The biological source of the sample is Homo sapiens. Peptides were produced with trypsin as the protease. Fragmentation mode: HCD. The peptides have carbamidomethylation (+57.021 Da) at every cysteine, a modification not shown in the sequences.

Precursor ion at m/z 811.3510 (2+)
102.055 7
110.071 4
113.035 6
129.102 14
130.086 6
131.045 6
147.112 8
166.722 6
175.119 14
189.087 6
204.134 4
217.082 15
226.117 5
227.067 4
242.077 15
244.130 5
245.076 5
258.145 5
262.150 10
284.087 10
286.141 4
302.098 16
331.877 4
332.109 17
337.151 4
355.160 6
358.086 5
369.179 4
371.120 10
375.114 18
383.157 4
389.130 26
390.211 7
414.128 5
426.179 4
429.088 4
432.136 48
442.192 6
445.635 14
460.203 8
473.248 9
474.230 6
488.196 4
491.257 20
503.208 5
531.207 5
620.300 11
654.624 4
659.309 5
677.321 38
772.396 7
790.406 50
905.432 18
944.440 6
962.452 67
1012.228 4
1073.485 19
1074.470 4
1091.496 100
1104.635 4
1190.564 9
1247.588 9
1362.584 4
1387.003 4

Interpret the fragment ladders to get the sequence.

A precursor at m/z 811.3510 with charge 2+ means a neutral mass of 1620.687 Da.

In the y series, reading runs from the C-terminus and begins at water plus a proton (19.018):
y1 175.119: +156.101 = R
y2 262.150: +87.031 = S
y3 390.211: +128.061 = Q
y4 491.257: +101.046 = T
y5 620.300: +129.043 = E
y6 677.321: +57.021 = G
y7 790.406: +113.085 = L/I
y8 905.432: +115.026 = D
y9 962.452: +57.020 = G
y10 1091.496: +129.044 = E
y11 1190.564: +99.068 = V
y12 1247.588: +57.024 = G
Mass difference, last y ion to MH+: 374.11 = an unread stretch

b ions in order from the N-terminus, measured from a proton (1.007):
b1 131.045: +130.038 = S with the terminal +43.01
b3 375.114: +244.069 = a gap (could be D + E, or M(+15.99) + P, in either order)
b4 432.136: +57.022 = G
b5 531.207: +99.071 = V

From these steps alone: (carb)-S(244.069 Da)GVEGDLGETQSR. I and L are not distinguished.

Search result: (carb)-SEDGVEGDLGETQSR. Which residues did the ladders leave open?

ED accounts for the 244.069 gap (calc. 244.070).
The whole peptide comes to 1620.686 Da, against 1620.687 measured.

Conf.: very high, 99%
Interpreted peaks:
102.055 → E immonium
131.045 → b1
175.119 → y1
217.082 → ED-CO internal
227.067 → ED-H2O internal
242.077 → b2-H2O
245.076 → ED internal
262.150 → y2
284.087 → EDG-H2O internal
286.141 → GVE internal
302.098 → EDG internal
375.114 → b3
390.211 → y3
414.128 → b4-H2O
432.136 → b4
473.248 → y4-H2O
474.230 → y4-NH3
491.257 → y4
503.208 → a5
531.207 → b5
620.300 → y5
659.309 → y6-H2O
677.321 → y6
772.396 → y7-H2O
790.406 → y7
905.432 → y8
944.440 → y9-H2O
962.452 → y9
1073.485 → y10-H2O
1074.470 → y10-NH3
1091.496 → y10
1190.564 → y11
1247.588 → y12